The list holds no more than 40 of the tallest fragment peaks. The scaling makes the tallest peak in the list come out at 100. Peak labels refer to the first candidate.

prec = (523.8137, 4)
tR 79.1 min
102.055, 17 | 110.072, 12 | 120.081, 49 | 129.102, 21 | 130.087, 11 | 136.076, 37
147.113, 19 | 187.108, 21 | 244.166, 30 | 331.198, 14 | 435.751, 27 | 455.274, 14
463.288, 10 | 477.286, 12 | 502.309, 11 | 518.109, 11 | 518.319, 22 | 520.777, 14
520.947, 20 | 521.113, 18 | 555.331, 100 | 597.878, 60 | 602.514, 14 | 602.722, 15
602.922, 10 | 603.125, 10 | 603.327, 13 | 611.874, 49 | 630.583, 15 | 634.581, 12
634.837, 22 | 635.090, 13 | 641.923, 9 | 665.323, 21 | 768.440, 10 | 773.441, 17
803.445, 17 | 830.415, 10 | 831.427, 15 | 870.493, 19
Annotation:
102.055 E immonium
129.102 y1-H2O
130.087 y1-NH3
147.113 y1
244.166 y2
331.198 y3
435.751 y8 2+
477.286 b8 2+
555.331 b10 2+
611.874 b11 2+
768.440 b14 2+
773.441 y7
870.493 y8
ID: RINSRLNVVGIPSEIISPK (confidence 90%)
Chemical formula: C92H162N28O27
Precursor mass error: +4.4 ppm
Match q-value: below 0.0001
From protein: Pyruvate dehydrogenase phosphatase regulatory subunit, mitochondrial (Pdpr, Q7TSQ8)
Species: Mus musculus
Precursor neutral mass: 2091.226 Da
Order not shown by the fragments: R1-V8, V9-G10, S13-E14

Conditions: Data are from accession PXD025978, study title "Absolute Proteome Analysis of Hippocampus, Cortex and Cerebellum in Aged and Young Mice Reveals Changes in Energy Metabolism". Source species: Mus musculus. Sample details: strain: C57BL/10J; extract: SDS lysate, MED FASP LysC and trypsin digest. Enzyme used for proteolysis: trypsin. Which instrument and fragmentation? Q Exactive HF and HCD.